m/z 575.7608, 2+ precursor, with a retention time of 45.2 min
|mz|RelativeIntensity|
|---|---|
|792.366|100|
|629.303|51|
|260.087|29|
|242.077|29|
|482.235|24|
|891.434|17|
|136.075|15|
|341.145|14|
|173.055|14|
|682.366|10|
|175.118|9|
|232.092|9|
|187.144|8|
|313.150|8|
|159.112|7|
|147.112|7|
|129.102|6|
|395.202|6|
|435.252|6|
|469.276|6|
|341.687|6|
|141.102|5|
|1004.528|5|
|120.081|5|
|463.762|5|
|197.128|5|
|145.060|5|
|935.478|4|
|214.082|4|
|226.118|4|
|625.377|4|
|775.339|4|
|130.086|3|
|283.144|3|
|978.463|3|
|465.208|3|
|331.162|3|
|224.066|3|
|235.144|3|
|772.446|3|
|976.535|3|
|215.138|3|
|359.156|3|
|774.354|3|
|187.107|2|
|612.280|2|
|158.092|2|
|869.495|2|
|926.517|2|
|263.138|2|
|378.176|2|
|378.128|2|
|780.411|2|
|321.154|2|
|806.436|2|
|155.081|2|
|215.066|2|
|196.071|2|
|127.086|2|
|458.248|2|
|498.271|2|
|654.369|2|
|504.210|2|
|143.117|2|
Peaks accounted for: 175.118 = y1 +R; 395.202 = y3 +GY; 482.235 = y4 +S; 629.303 = y5 +F; 792.366 = y6 +Y; 891.434 = y7 +V; 978.463 = y8 +S; 173.055 = b2 +DG; 260.087 = b3 +S; 359.156 = b4 +V; 158.092 = y1-NH3; 321.154 = y2-NH3; 378.176 = y3-NH3; 465.208 = y4-NH3; 612.280 = y5-NH3; 774.354 = y6-H2O; 775.339 = y6-NH3; 242.077 = b3-H2O; 341.145 = b4-H2O; 504.210 = b5-H2O; 145.060 = a2; 232.092 = a3; 331.162 = a4; 159.112 = internal-SV-CO; 187.107 = internal-SV; 235.144 = internal-VY-CO; 263.138 = internal-VY; 120.081 = imm(F); 136.075 = imm(Y)
ID: DGSVYFSGYR (prob. 0.99)
Modifications: none
Chemical formula: C52H71N13O17
Monoisotopic mass: 1149.5091 Da
Mass error: -1.8 ppm
Explained intensity: 73%
Bonds covered: 7 of 9
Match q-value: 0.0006
Precursor neutral mass: 1149.507 Da
Residues the ladder does not order: D1-G2, G8-Y9

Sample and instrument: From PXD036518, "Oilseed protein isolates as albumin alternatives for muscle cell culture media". Conditions of this sample: organism: Brassica napus; material: rapeseed protein isolate; extract: alkaline extraction, acid precipitation, soluble at pH 7.2, ultrafiltration 3 kDa. The sample was digested using trypsin. Data were collected with HCD fragmentation on Orbitrap Exploris 480.